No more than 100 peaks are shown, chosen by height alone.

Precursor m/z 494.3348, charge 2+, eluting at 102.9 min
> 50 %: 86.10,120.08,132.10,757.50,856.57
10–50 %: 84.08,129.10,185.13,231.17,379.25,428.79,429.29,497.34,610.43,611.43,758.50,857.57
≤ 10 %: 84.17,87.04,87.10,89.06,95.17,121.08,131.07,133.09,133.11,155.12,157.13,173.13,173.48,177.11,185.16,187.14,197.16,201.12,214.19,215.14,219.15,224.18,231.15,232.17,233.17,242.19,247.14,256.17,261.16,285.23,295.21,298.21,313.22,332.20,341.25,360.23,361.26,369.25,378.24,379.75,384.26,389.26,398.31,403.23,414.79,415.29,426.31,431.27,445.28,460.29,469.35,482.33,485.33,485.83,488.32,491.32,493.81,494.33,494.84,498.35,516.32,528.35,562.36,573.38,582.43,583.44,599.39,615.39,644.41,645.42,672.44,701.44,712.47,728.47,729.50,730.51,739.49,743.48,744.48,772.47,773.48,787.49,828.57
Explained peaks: y1 +I = 132.10 | y2 +V = 231.17 | y3 +F = 378.24 | y4 +I = 491.32 | y5 +A = 562.36 | b2 +KL = 242.19 | b3 +A = 313.22 | b4 +L = 426.31 | b5 +A = 497.34 | b6 +I = 610.43 | b7 +F = 757.50 | b7++ = 379.25 | b8 +V = 856.57 | b8++ = 428.79 | y3-H2O = 360.23 | b2-H2O = 224.18 | b3-H2O = 295.21 | b7-H2O = 739.49 | a2 = 214.19 | a3 = 285.23 | a4 = 398.31 | a5 = 469.35 | a6 = 582.43 | a7 = 729.50 | a8 = 828.57 | prec-H2O++ = 485.33 | prec++ = 494.33 | internal LA-CO = 157.13 | internal LA = 185.13 | internal FV-CO = 219.15 | internal IF-CO = 233.17 | internal FV = 247.14 | internal ALA = 256.17 | internal IF = 261.16 | internal LAL = 298.21 | internal AIF = 332.20 | internal LALA = 369.25 | internal AIFV = 431.27 | internal LAIF = 445.28 | immonium K-NH3 = 84.08 | immonium L/I = 86.10 | immonium F = 120.08 | immonium L/I 13C = 87.10 | immonium F 13C = 121.08 | y1 13C = 133.11 | y2 13C = 232.17 | b7++ 13C = 379.75 | b8++ 13C = 429.29 | prec-H2O++ 13C = 485.83 | prec++ 13C = 494.84 | b5 13C = 498.35 | a6 13C = 583.44 | b6 13C = 611.43 | a7 13C = 730.51 | b7 13C = 758.50 | b8 13C = 857.57
Peptide: KLALAIFVI [almost certain]
PTMs: none
Molecular formula: C50H86N10O10
Calculated monoisotopic mass: 986.6528 Da
Precursor error: +2.2 ppm
Organism: Homo sapiens
Observed mass: 986.655 Da
Order not fixed by the main ion series: K1-L2

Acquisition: The sample is from Homo sapiens. A protease was not used on the sample before the peptides were measured. Precursors were fragmented using HCD; instrument: Orbitrap Fusion.